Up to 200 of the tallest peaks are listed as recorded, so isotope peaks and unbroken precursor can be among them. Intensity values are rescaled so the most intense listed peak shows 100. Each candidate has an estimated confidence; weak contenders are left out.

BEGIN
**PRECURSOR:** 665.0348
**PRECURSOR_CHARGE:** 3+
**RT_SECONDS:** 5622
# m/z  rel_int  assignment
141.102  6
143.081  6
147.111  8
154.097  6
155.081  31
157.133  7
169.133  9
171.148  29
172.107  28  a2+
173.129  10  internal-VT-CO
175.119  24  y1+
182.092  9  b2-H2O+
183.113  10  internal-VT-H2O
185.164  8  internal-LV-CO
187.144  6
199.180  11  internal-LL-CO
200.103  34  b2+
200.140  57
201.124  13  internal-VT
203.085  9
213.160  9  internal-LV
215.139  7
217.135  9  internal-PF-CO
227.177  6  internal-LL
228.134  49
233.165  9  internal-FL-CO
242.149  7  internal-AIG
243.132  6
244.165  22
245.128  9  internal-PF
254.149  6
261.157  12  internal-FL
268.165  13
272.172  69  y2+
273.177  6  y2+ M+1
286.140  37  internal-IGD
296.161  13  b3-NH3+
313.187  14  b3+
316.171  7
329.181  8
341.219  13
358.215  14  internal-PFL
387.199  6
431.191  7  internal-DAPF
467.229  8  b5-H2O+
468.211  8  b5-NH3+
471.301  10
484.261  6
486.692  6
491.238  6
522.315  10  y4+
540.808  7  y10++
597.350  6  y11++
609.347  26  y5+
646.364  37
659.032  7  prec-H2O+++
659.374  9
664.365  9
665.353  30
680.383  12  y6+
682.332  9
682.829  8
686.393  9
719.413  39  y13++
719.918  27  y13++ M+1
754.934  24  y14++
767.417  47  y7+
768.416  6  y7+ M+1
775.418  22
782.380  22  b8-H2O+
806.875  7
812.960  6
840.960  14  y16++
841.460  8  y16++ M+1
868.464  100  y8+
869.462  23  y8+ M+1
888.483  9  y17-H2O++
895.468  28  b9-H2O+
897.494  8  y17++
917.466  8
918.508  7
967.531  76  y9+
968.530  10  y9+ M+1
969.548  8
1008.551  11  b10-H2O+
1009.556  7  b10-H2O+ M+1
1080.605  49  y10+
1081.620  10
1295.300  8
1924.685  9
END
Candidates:
- QAIGDAPFLLVTSASHLPR [0.99]
Modified residues: none
Molecular formula: C90H145N25O26
Calculated monoisotopic mass: 1992.0793 Da
Error: +1.7 ppm
Backbone bonds with an ion: 14 of 18
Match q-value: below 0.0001
Protein's organism: Escherichia coli
Order not fixed by the main ion series: Q1-A2, G4-D5, P7-F8, H16-L17

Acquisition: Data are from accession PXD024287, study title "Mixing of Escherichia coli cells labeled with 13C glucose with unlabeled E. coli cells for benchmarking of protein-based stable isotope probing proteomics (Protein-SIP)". Organism: Escherichia coli. Recorded for this sample: strain: K-12; material: cell pellet; medium: M9 minimal medium with glucose. Digestion of the proteins employed trypsin. Spectra were recorded on Q Exactive Plus using HCD fragmentation.